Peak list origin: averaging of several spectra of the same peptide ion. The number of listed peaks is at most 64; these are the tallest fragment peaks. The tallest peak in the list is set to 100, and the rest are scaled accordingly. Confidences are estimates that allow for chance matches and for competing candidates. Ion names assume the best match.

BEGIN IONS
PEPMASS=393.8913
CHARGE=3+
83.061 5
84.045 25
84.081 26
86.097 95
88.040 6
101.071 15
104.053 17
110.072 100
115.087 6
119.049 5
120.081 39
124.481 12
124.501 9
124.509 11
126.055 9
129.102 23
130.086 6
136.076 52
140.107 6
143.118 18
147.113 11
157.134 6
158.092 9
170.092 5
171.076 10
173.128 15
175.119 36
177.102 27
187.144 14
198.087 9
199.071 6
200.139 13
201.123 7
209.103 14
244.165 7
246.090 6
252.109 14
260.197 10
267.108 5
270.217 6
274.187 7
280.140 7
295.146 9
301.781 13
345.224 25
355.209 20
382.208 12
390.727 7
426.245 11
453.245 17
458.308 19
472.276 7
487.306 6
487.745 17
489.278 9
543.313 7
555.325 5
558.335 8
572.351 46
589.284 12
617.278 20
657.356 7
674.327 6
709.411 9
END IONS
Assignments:
175.12  y1 +R
274.19  y2 +V
345.22  y3 +A
458.31  y4 +I
572.35  y5 +N
709.41  y6 +H
355.21  y6++
390.73  y7++ +A
426.25  y8++ +A
158.09  y1-NH3
555.33  y5-NH3
198.09  b2-H2O
199.07  b2-NH3
382.21  b4-H2O
453.25  b5-H2O
101.07  a1
173.13  internal SL-CO
201.12  internal SL
209.10  internal AH
252.11  internal HN
280.14  internal AAH
84.05  immonium Q-NH3
86.10  immonium L/I
110.07  immonium H
Potential peptides:
1. QSLAAHNIAVR, almost certain, 99%
Mods: none | Calculated monoisotopic mass: 1178.6520 Da | Intensity explained: 52% | Bond coverage: 8 of 10 | Protein match: Uncharacterized HTH-type transcriptional regulator YcjW (ycjW, P77615) | Location: 207-217 | Taxon: Escherichia coli

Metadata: The sample derives from Escherichia coli. Spectra were acquired by HCD fragmentation.